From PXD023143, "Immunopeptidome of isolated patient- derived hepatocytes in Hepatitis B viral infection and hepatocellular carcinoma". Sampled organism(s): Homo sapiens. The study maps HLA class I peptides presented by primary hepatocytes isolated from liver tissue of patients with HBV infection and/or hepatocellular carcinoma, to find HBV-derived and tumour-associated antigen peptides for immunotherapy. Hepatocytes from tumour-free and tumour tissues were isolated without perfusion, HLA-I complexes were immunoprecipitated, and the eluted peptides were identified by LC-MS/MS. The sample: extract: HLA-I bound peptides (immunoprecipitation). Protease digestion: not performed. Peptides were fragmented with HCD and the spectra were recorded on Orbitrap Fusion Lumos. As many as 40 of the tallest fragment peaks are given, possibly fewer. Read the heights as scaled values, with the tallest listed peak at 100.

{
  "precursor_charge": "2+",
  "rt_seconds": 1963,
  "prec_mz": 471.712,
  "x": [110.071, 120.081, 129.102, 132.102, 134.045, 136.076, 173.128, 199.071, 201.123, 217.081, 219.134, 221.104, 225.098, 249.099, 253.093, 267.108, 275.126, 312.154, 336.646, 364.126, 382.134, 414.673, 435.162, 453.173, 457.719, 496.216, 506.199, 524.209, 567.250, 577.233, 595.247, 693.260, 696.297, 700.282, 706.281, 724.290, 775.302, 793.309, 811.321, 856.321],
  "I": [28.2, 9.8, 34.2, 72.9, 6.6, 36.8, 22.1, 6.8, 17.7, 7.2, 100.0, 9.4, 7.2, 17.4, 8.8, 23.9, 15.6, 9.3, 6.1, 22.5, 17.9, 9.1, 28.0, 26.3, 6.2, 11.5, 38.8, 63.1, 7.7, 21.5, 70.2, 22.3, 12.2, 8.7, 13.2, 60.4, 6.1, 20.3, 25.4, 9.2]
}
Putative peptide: EHDAAAESL (confident)
Modifications: none | Monoisotopic mass: 941.4090 Da | Matched intensity: 78% | Protein: Suppressor of IKBKE 1 (SIKE1, Q9BRV8) | Protein's organism: Homo sapiens | Measured neutral mass: 941.409 Da
Annotated peaks: immonium H = 110.071, y1 = 132.102, ES-H2O internal = 199.071, y2-H2O = 201.123, ES internal = 217.081, y2 = 219.134, HD-CO internal = 225.098, b2-H2O = 249.099, HD internal = 253.093, b2 = 267.108, b3-H2O = 364.126, b3 = 382.134, b4-H2O = 435.162, b4 = 453.173, a5 = 496.216, b5-H2O = 506.199, b5 = 524.209, a6 = 567.250, b6-H2O = 577.233, b6 = 595.247, a7 = 696.297, b7-H2O = 706.281, b7 = 724.290, b8-H2O = 793.309, b8 = 811.321